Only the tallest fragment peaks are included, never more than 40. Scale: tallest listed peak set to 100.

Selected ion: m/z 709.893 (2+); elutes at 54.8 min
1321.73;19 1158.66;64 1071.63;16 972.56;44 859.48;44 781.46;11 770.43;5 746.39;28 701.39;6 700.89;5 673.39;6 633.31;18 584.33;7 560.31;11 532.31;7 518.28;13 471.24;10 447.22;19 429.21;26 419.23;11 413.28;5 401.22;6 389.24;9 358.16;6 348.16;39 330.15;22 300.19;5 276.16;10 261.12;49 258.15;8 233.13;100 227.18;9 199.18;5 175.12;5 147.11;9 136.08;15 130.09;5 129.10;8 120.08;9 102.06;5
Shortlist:
  PYSVILLDEIEK: 0.99
Chemical formula: C66H107N13O21; Calculated monoisotopic mass: 1417.7704 Da; Share of listed intensity explained: 94%; Bonds covered: 11 of 11; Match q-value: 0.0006; Protein match: ATP-dependent Clp protease ATP-binding subunit (clpC2, Q0K1F3); Position in protein: 697-708; Protein's organism: Cupriavidus necator; Stretches of unproven order: none
Assignments: 102.06: imm. E; 129.10: y1-H2O+; 130.09: y1-NH3+; 136.08: imm. Y; 147.11: y1+; 199.18: int IL-CO; 227.18: int IL; 233.13: a2+; 258.15: y2-H2O+; 261.12: b2+; 276.16: y2+; 300.19: int SVI; 330.15: b3-H2O+; 348.16: b3+; 358.16: int LDE; 389.24: y3+; 413.28: int SVIL; 419.23: a4+; 429.21: b4-H2O+; 447.22: b4+; 471.24: int LLDE; 518.28: y4+; 532.31: a5+; 560.31: b5+; 633.31: y5+; 673.39: b6+; 700.89: prec-H2O++; 701.39: prec-H2O++ isotope; 746.39: y6+; 859.48: y7+; 972.56: y8+; 1071.63: y9+; 1158.66: y10+; 1321.73: y11+

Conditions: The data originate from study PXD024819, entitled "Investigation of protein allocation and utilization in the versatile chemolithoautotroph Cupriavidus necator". Biological source: Cupriavidus necator H16. Sample conditions: strain: H16 (DSM 428); genome: GCA_000009285.2; material: whole cells; setting: chemostat steady state; medium: minimal medium, ammonium limitation (fructose carbon source); dilution rate: 0.25 per hour. Proteins were cut into peptides with trypsin. Acquisition: HCD on Q Exactive HF.